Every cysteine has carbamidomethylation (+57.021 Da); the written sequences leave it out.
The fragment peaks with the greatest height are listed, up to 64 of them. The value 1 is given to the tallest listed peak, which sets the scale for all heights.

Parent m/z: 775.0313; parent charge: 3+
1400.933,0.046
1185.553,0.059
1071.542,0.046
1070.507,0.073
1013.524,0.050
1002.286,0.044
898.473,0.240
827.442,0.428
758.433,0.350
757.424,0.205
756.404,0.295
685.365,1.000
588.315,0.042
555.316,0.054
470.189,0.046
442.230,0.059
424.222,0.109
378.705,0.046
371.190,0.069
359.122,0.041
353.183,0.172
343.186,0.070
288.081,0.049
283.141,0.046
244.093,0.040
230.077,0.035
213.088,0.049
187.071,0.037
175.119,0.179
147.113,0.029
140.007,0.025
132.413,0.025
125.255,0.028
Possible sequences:
#1 ELQALDNPDAADGDAAAPNALDR	99%
Molecular formula: C95H151N29O39
Calculated mass: 2322.0724 Da
Precursor error: -0.1 ppm
Matched intensity: 76%
Cleavages seen: 10 of 22
Source protein: E3 ubiquitin-protein ligase UNKL isoform X1 (LOC113492193, A0A7E5VAM7)
Residues the ladder does not order: E1-Q3, D6-A11, D12-D14, N19-D22
Fragment assignments: 175.119 (y1 +R); 588.315 (y5); 685.365 (y6 +P); 343.186 (y6²⁺); 756.404 (y7 +A); 378.705 (y7²⁺); 827.442 (y8 +A); 898.473 (y9 +A); 1185.553 (y12 +DGD); 371.190 (b3 +ELQ); 442.230 (b4 +A); 555.316 (b5 +L); 353.183 (b3-H2O); 424.222 (b4-H2O); 187.071 (internal DA); 213.088 (internal PD); 230.077 (internal DN); 244.093 (internal ADG); 283.141 (internal APN); 359.122 (internal ADGD); 470.189 (internal PDAAD)

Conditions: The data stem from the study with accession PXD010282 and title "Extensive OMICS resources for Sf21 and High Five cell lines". The study's record names Spodoptera frugiperda and Trichoplusia ni. The sample: strain: High Five; material: cells; extract: tryptic peptides, high pH reversed-phase prefractionated; method: MaxQuant Andromeda peak list, HCD FTMS. Proteins were digested with trypsin. Note that fragments of known charge are reported as if singly charged.